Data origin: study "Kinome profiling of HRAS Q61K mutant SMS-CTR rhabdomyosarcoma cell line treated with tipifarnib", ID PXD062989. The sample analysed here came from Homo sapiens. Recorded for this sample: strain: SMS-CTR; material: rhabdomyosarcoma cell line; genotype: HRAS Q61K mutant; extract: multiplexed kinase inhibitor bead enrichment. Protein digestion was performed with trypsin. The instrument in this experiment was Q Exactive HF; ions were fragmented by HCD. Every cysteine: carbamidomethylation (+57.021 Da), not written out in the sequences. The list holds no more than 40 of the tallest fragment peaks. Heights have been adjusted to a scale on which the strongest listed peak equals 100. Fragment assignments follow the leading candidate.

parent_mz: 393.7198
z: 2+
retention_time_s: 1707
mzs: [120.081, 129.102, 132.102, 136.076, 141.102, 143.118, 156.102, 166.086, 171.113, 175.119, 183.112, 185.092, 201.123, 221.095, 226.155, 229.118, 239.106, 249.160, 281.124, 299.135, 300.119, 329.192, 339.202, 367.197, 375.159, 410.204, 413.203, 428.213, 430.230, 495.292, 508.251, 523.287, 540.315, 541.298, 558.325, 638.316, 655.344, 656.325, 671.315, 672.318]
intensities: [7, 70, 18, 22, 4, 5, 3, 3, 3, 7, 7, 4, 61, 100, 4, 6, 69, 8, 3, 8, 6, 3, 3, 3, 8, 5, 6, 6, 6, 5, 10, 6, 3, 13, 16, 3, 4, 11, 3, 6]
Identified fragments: 132.102: y1+, 201.123: a2+, 229.118: b2+, 281.124: internal PSN-H2O, 299.135: internal PSN, 339.202: b3-H2O+, 413.203: y4-NH3+, 430.230: y4+, 523.287: b5-H2O+, 540.315: y5-H2O+, 541.298: b5+, 558.325: y5+, 638.316: b6-NH3+, 655.344: b6+
Peptide: DLKPSNI (prob. 50%) or DLKPSNL (prob. 50%)
Measured neutral mass: 785.425 Da